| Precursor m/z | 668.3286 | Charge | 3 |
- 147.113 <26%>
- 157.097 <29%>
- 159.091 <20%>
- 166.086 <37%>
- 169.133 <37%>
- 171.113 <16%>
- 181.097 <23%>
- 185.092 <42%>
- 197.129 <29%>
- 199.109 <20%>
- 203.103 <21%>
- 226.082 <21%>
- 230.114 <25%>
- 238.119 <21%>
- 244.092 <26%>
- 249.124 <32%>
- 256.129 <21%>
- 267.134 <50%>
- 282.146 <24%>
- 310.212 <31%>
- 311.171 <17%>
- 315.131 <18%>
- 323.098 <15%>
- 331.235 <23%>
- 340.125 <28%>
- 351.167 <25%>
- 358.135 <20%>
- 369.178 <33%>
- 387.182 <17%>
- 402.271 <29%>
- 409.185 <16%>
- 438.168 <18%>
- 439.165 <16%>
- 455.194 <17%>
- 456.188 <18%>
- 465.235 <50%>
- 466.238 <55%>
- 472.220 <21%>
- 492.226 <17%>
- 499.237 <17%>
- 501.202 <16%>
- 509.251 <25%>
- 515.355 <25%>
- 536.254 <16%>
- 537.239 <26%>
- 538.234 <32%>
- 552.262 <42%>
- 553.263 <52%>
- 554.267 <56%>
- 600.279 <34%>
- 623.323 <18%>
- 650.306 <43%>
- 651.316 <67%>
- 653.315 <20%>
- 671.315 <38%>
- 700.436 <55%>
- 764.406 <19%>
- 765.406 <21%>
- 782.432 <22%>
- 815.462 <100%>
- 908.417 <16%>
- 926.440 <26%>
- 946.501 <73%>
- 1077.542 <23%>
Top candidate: AGADWVAPSAMMDGQIAAIK, 99%
Monoisotopic mass: 2001.9652 Da
Matched intensity: 31%
Backbone bonds with an ion: 11 of 19
From protein: Delta-aminolevulinic acid dehydratase (hemB, D8DTV1)
Residues: 155-174
Precursor neutral mass: 2001.964 Da
Residues the ladder does not order: A1-D4, W5-V6, P8-A10, G14-Q15, A18-I19
Ion assignments:
| m/z | ion |
|---|---|
| 147.113 | y1 |
| 159.091 | imm W |
| 238.119 | internal-APS-H2O |
| 244.092 | internal-GAD |
| 256.129 | internal-APS |
| 315.131 | b4 |
| 331.235 | y3 |
| 402.271 | y4 |
| 472.220 | internal-ADWV |
| 515.355 | y5 |
| 600.279 | b6 |
| 671.315 | b7 |
| 700.436 | y7 |
| 815.462 | y8 |
| 926.440 | b10 |
| 946.501 | y9 |
| 1077.542 | y10 |

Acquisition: The sample material stems from Segatella baroniae B14. Sample details: strain: B14; material: cells; medium: M2-B. The enzyme used for digestion was trypsin. Acquisition: HCD on Q Exactive HF.